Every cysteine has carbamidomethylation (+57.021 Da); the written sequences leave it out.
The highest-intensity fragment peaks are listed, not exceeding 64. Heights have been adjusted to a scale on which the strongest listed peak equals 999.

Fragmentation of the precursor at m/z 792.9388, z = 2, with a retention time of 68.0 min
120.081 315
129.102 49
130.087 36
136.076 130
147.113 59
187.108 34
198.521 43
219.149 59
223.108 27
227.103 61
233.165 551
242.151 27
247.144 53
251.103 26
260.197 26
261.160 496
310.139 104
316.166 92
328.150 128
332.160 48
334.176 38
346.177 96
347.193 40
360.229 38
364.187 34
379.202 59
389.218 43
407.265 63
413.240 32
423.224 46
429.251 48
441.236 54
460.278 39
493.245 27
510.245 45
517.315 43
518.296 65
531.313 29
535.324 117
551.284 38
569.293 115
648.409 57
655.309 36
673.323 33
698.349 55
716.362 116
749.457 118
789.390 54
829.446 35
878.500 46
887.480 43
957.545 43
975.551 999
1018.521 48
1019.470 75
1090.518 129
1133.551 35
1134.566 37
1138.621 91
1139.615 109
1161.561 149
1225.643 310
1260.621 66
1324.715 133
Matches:
- IFVSYPETIQFLK	0.99
Elemental formula: C78H117N15O20
Calculated monoisotopic mass: 1583.8599 Da
Precursor error: +2.0 ppm
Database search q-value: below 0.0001
Protein: UDP-N-acetylglucosamine--N-acetylmuramyl-(pentapeptide) pyrophosphoryl-undecaprenol N-acetylglucosamine transferase (murG, A0A0B7GZQ4)
Protein positions: 141-153
Neutral mass: 1583.863 Da
Fragment annotation: 975.551: y8, 233.165: a2, 261.160: b2, 120.081: imm F, 1225.643: y10, 1324.715: y11, 136.076: imm Y, 328.150: internal PET, 749.457: y6, 535.324: y4, 716.362: internal PETIQF, 569.293: internal PETIQ, 1139.615: y9 isotope, 310.139: internal PET-H2O, 316.166: internal FVS-H2O, 1138.621: y9, 518.296: y4-NH3, 407.265: y3, 227.103: internal PE, 147.113: y1, 219.149: internal FV-CO, 648.409: y5, 441.236: internal PETI, 247.144: internal FV, 129.102: y1-H2O, 429.251: b4-H2O, 878.500: y7, 389.218: internal IQF, 957.545: y8-H2O, 517.315: y4-H2O, 334.176: internal FVS, 360.229: b3, 130.087: y1-NH3, 187.108: internal VS, 223.108: internal SY-CO, 242.151: internal IQ, 251.103: internal SY, 260.197: y2

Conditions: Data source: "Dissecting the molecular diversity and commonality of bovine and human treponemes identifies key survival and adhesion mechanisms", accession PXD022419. Conditions of this sample: organism: Treponema phagedenis; material: cell pellet. The digestion used trypsin. The peptides were measured on Q Exactive.